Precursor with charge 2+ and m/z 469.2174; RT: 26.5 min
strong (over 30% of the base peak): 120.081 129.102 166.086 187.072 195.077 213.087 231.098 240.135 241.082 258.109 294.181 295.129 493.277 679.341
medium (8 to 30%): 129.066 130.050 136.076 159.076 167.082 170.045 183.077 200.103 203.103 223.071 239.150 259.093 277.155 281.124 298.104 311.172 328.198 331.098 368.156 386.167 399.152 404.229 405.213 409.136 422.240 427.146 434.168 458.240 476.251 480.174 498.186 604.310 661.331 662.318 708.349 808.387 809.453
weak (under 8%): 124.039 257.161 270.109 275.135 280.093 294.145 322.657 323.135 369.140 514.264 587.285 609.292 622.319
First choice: EEGEAQKF (99%)
Molecular formula: C40H60N10O16
Bond coverage: 7 of 7
Protein match: Antigen peptide transporter 1 (TAP1, Q03518)
Position in protein: 383-390
Observed mass: 936.420 Da
Order not shown by the fragments: none
Matched peaks:
679.341,y_6
187.072,int(EG)
493.277,y_4
294.181,y_2
241.082,b_2-H2O
231.098,a_2
120.081,F immonium
258.109,int(GEA)
166.086,y_1
427.146,b_4-H2O
405.213,y_3-NH3
200.103,int(AQ)
476.251,y_4-NH3
159.076,int(EG-CO)
404.229,y_3-H2O
298.104,b_3-H2O
422.240,y_3
386.167,int(GEAQ)
662.318,y_6-NH3
498.186,b_5-H2O
604.310,y_5-H2O
661.331,y_6-H2O
328.198,int(AQK)
259.093,b_2
808.387,y_7
277.155,y_2-NH3
622.319,y_5
257.161,int(QK)

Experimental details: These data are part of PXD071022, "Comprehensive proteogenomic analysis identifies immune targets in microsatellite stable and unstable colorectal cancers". Sample species: Homo sapiens. Conditions of this sample: material: primary tumor tissue (large intestine); clinical group: colorectal adenocarcinoma; extract: HLA class I peptides (W6/32 immunoprecipitation). The experiment did not involve protease digestion of the sample. Measurements were performed with Orbitrap Ascend as the instrument.